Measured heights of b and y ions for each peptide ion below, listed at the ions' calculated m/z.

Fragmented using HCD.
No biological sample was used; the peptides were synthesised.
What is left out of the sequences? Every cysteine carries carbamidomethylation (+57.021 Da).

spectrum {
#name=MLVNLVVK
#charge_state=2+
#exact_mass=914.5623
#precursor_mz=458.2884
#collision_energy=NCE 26
(147.113,4%) y1+
(245.132,33%) b2+
(246.181,5%) y2+
(336.226,1%) y6++
(344.200,2%) b3+
(345.250,3%) y3+
(392.768,3%) y7++
(571.327,1%) b5+
(572.377,19%) y5+
(670.396,1%) b6+
(671.445,100%) y6+
(784.529,37%) y7+
}

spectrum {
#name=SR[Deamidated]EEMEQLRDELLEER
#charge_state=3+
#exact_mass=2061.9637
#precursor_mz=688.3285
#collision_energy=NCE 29
(175.119,2%) y1+
(245.124,7%) b2+
(304.162,6%) y2+
(374.167,2%) b3+
(433.204,2%) y3+
(530.275,5%) y8++
(546.288,4%) y4+
(586.817,7%) y9++
(650.846,10%) y10++
(659.372,3%) y5+
(715.368,21%) y11++
(780.888,29%) y12++
(788.415,2%) y6+
(845.409,38%) y13++
(903.442,2%) y7+
(909.931,100%) y14++
}

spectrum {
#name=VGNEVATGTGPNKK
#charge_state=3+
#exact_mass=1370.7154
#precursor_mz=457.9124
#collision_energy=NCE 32
(147.113,8%) y1+
(157.097,25%) b2+
(243.655,2%) y4++
(271.140,11%) b3+
(272.166,7%) y5++
(275.208,7%) y2+
(322.690,5%) y6++
(351.201,10%) y7++
(389.251,2%) y3+
(400.183,26%) b4+
(401.725,20%) y8++
(437.243,27%) y9++
(486.303,18%) y4+
(486.777,18%) y10++
(499.251,6%) b5+
(543.325,36%) y5+
(551.299,10%) y11++
(570.288,3%) b6+
(608.320,12%) y12++
(636.831,59%) y13++
(644.373,20%) y6+
(701.394,63%) y7+
(728.357,3%) b8+
(802.442,63%) y8+
(873.479,100%) y9+
(972.547,27%) y10+
(1101.590,4%) y11+
}

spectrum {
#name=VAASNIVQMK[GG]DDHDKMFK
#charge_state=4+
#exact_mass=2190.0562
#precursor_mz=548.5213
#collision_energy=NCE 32
(147.113,40%) y1+
(171.113,56%) b2+
(242.150,12%) b3+
(294.181,30%) y2+
(403.205,5%) y6++
(425.222,34%) y3+
(443.225,29%) b5+
(460.718,7%) y7++
(553.317,27%) y4+
(556.309,32%) b6+
(639.301,21%) y9++
(668.344,14%) y5+
(704.821,52%) y10++
(768.850,38%) y11++
(805.403,29%) y6+
(818.385,100%) y12++
(819.881,10%) b14++
(874.927,36%) y13++
(920.429,13%) y7+
(931.948,16%) y14++
(975.464,22%) y15++
(1035.456,21%) y8+
(1277.594,13%) y9+
(1408.635,8%) y10+
}

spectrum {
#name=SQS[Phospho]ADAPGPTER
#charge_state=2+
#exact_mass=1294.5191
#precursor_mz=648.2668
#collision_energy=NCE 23
(175.119,3%) y1+
(216.098,19%) b2+
(304.162,2%) y2+
(383.096,5%) b3+
(454.133,1%) b4+
(502.262,4%) y4+
(540.721,1%) y10++
(559.283,6%) y5+
(569.160,20%) b5+
(604.751,2%) y11++
(640.197,19%) b6+
(656.336,100%) y6+
(727.373,28%) y7+
(794.272,2%) b8+
(842.400,19%) y8+
(913.437,8%) y9+
(1080.436,21%) y10+
(1121.415,1%) b11+
}

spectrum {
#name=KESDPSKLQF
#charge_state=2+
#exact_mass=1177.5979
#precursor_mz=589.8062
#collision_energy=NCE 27
(166.086,7%) y1+
(258.145,11%) b2+
(294.145,25%) y2+
(345.177,6%) b3+
(360.208,1%) y6++
(407.229,8%) y3+
(443.237,4%) b8++
(460.204,100%) b4+
(507.267,61%) b9++
(535.324,6%) y4+
(557.257,3%) b5+
(622.356,4%) y5+
(644.289,13%) b6+
(719.409,94%) y6+
(772.384,22%) b7+
(834.436,6%) y7+
(885.468,28%) b8+
(921.468,32%) y8+
(1013.526,2%) b9+
(1050.510,26%) y9+
}